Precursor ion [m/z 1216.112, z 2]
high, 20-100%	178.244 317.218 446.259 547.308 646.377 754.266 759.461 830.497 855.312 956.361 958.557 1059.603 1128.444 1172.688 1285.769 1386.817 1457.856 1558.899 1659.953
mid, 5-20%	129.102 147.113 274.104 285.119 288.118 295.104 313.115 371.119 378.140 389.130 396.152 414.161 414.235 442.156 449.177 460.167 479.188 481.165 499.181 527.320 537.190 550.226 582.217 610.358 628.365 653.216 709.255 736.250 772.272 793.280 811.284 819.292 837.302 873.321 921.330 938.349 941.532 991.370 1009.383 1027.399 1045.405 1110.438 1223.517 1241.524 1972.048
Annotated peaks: y1-H2O = 129.102, y1 = 147.113, b3 = 274.104, internal TEG = 288.118, internal GD(-18.01)GT = 313.115, y3 = 317.218, b4-H2O = 371.119, b4 = 389.130, internal LTQA = 414.235, b5-H2O = 442.156, y4 = 446.259, b5 = 460.167, b6-H2O = 499.181, y5 = 547.308, y6-H2O = 628.365, y6 = 646.377, b8-H2O = 653.216, b9-H2O = 754.266, y7 = 759.461, b9 = 772.272, y8 = 830.497, b10-H2O = 855.312, b10 = 873.321, y9-NH3 = 941.532, b11-H2O = 956.361, y9 = 958.557, b12-H2O = 1027.399, b12 = 1045.405, y10 = 1059.603, b13-H2O = 1128.444, y11 = 1172.688, b14-H2O = 1241.524, y12 = 1285.769, y13 = 1386.817, y14 = 1457.856, y15 = 1558.899, y16 = 1659.953, y20 = 1972.048
Matches:
1) TGDDAGD(-18.01)GTTTATILTQAIVTEGLK, probability 0.70
2) TGDDAGDGT(-18.01)TTATILTQAIVTEGLK, probability 0.05
The peaks do not settle the modification site.

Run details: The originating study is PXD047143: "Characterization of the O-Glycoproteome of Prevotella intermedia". Species sampled: Prevotella intermedia ATCC 25611 = DSM 20706. Experimental condition: strain: ATCC 25611. The proteins underwent trypsin digestion. These spectra were measured on Orbitrap Fusion Lumos.